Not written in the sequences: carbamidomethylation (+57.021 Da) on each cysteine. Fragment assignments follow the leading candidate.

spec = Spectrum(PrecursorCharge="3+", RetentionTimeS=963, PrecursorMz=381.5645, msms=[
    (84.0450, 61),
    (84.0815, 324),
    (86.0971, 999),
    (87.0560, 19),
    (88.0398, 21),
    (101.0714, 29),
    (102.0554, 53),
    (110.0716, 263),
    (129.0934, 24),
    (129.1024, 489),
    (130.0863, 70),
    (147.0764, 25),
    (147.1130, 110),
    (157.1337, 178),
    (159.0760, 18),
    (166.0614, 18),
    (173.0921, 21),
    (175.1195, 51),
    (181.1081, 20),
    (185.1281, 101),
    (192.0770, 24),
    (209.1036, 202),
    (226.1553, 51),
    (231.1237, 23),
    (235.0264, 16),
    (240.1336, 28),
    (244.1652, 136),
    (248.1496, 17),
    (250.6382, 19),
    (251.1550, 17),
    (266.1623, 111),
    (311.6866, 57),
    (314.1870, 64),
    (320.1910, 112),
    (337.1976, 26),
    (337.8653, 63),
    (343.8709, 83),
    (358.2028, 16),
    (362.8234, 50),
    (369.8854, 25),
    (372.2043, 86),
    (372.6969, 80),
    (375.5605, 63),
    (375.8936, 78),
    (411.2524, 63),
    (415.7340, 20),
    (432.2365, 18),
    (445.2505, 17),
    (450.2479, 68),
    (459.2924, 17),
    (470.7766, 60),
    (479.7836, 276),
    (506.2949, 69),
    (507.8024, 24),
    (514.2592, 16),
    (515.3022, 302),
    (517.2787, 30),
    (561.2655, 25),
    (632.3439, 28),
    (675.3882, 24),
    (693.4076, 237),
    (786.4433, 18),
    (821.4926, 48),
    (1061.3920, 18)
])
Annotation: 147.1130 is y1 | 244.1652 is y2 | 459.2924 is y4 | 693.4076 is y6 | 821.4926 is y7 | 411.2524 is y7^2 | 479.7836 is y8^2 | 320.1910 is y8^3 | 515.3022 is y9^2 | 343.8709 is y9^3 | 185.1281 is b2 | 129.1024 is y1-18 | 130.0863 is y1-17 | 226.1553 is y2-18 | 675.3882 is y6-18 | 470.7766 is y8-18^2 | 506.2949 is y9-18^2 | 157.1337 is a2 | 375.5605 is precursor-18^3 | 375.8936 is precursor-17^3 | 181.1081 is AH-28 internal | 209.1036 is AH internal | 266.1623 is HK internal | 337.1976 is AHK internal | 450.2479 is KPHS internal | 84.0815 is imm(K-17) | 86.0971 is imm(L/I) | 110.0716 is imm(H)
Possible peptides:
#1 IAHKPHSKPK (99%)
Calculated mass: 1141.6720 Da; Protein: Unconventional prefoldin RPB5 interactor 1 (URI1, O94763); Location: 177-186; Species: Homo sapiens; Measured neutral mass: 1141.672 Da; Residues the ladder does not order: P5-H6, S7-K8

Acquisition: Organism: Homo sapiens. Sample conditions: material: glioblastoma cell line cells. Ions fragmented via HCD.